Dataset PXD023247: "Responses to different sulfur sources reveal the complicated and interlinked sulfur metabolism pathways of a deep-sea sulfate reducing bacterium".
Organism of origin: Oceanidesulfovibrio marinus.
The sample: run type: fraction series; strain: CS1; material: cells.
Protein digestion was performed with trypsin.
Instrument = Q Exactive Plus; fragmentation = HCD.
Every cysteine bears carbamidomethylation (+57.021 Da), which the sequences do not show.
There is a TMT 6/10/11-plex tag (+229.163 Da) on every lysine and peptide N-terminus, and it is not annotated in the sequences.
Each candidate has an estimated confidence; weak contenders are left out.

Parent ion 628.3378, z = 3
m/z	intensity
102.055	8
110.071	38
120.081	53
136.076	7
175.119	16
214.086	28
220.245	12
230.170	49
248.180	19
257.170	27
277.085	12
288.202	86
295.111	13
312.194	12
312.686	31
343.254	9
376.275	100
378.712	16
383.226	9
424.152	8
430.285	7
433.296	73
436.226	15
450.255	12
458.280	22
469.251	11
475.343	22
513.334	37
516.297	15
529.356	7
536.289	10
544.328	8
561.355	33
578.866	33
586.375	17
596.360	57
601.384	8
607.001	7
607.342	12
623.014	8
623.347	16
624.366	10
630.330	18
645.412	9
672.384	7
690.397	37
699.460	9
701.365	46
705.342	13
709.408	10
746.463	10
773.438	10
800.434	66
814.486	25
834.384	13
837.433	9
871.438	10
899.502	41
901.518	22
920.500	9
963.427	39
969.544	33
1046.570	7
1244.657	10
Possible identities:
- EVGDAVVFM[Oxidation]EQGK [almost certain]
Precursor error: +0.2 ppm; Cleavages seen: 10 of 12; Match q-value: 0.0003; Order not fixed by the main ion series: E1-V2, G3-D4
Matched peaks: imm(E) = 102.06, imm(F) = 120.08, tag ion = 230.17, y1 = 376.28, int(FM[Oxidation]E) = 424.15, a2 = 430.29, y2 = 433.30, b2 = 458.28, y3-NH3 = 544.33, y3 = 561.36, p-CH4SO^3 = 607.00, b4 = 630.33, y4-H2O = 672.38, y4 = 690.40, b5 = 701.37, y5-CH4SO = 773.44, b6 = 800.43, y5 = 837.43, b7 = 899.50, y6-CH4SO = 920.50, b8 = 1046.57
Likely also present: LSVGIDSIDDQHK [z=3] - y2 = 513.33, b3 = 529.36, b4 = 586.38, b5 = 699.46, b6 = 814.49, b7 = 901.52, b10 = 1244.66